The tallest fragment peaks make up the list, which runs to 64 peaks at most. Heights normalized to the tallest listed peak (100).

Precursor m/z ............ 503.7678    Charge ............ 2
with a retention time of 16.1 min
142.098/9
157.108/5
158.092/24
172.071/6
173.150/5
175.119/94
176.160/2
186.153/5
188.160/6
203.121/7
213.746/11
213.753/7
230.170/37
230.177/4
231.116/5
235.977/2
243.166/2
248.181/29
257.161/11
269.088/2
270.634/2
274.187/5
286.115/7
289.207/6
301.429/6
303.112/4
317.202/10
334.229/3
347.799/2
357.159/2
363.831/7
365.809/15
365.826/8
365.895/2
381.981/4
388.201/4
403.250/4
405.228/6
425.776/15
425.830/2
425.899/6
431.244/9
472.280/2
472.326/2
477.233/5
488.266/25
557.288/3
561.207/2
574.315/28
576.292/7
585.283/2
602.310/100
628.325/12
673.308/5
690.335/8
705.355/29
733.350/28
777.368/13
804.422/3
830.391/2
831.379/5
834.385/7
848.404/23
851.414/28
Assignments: 175.119 = y1 +R; 274.187 = y2 +V; 405.228 = y3 +M; 576.292 = y5 +GN; 690.335 = y6 +N; 317.202 = b1 +[TMT6plex]-S; 431.244 = b2 +N; 488.266 = b3 +G; 602.310 = b4 +N; 733.350 = b5 +M; 157.108 = y1-H2O; 158.092 = y1-NH3; 257.161 = y2-NH3; 388.201 = y3-NH3; 673.308 = y6-NH3; 585.283 = b4-NH3; 289.207 = a1; 403.250 = a2; 574.315 = a4; 705.355 = a5; 172.071 = internal-NG; 203.121 = internal-MV-CO; 231.116 = internal-MV; 286.115 = internal-NGN; 303.112 = internal-GNM; 230.170 = whole tag
Call: [TMT6plex]-SNGNMVR [very high]
PTMs: a TMT 6/10/11-plex tag on the N-terminus
Matched intensity: 64%
Cleavages seen: 6 of 6
Stretches of unproven order: none

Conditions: Sample: Mus musculus. Recorded for this sample: run type: fraction series; material: hippocampus; time: 12 months of age; extract: RIPA-insoluble fraction (8 M urea, 2% SDS); tmt mix: wild type and N40K transgenic; fraction: 28. enzyme=trypsin. Fragmentation: HCD; instrument: Q Exactive HF.